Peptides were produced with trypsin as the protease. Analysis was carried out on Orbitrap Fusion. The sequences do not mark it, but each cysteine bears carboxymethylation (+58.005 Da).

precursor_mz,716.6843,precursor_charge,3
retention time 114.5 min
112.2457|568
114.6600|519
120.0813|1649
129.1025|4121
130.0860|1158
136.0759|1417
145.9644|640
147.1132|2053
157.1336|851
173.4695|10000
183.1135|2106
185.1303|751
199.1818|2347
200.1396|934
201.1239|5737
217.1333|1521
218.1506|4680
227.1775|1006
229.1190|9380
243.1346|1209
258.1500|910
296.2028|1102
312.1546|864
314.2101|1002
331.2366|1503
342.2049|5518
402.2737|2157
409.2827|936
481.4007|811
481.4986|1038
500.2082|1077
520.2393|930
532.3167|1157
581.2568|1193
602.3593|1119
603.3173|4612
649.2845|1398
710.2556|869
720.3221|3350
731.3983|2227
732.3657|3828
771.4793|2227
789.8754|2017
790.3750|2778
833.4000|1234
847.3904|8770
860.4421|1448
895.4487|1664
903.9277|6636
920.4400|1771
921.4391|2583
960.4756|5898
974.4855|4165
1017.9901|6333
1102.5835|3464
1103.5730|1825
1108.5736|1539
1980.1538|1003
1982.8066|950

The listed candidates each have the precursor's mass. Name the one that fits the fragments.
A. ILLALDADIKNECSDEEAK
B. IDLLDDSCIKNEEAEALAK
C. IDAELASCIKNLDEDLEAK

The answer is B. b and y ions that find a matching peak: 4 for A, 17 for B and 6 for C.

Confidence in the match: 99%
Peak assignments: 129.10 = y1-18, 130.09 = y1-17, 147.11 = y1, 157.13 = internal AL-28, 185.13 = internal AL, 199.18 = internal LL-28, 200.14 = y2-18, 201.12 = a2, 218.15 = y2, 227.18 = internal LL, 229.12 = b2, 314.21 = a3, 331.24 = y3, 342.20 = b3, 402.27 = y4, 602.36 = y6, 731.40 = y7, 732.37 = y13^2, 789.88 = y14^2, 790.38 = y14^2+i, 847.39 = y15^2, 860.44 = y8, 903.93 = y16^2, 960.48 = y17^2, 974.49 = y9, 1017.99 = y18^2, 1102.58 = y10